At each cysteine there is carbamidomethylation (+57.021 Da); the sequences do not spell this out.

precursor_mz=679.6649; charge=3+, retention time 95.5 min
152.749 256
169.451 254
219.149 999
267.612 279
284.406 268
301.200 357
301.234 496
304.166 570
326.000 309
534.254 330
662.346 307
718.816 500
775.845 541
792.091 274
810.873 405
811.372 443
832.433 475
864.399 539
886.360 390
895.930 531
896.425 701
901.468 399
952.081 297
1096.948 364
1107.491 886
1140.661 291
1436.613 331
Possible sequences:
  FVGLALDDVNESDKTEER [90%]
Elemental formula: C86H137N23O34; Error: +1.5 ppm; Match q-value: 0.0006; Taxon: Segatella baroniae; Order taken from the database: F1-V2, A5-L6, D7-V9, N10-E11, S12-D13, T15-R18
Interpreted peaks: 219.149 -> a2, 304.166 -> b3, 534.254 -> y4, 662.346 -> y5, 718.816 -> y12^2, 810.873 -> y14^2, 811.372 -> y14^2 isotope, 864.399 -> y7, 895.930 -> y16^2, 896.425 -> y16^2 isotope, 1107.491 -> y9, 1436.613 -> y12

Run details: Sample source (organism): Segatella baroniae B14. The sample: strain: B14; material: cells; medium: M2-B. For digestion, trypsin was used. The instrument in this experiment was Q Exactive HF; ions were fragmented by HCD.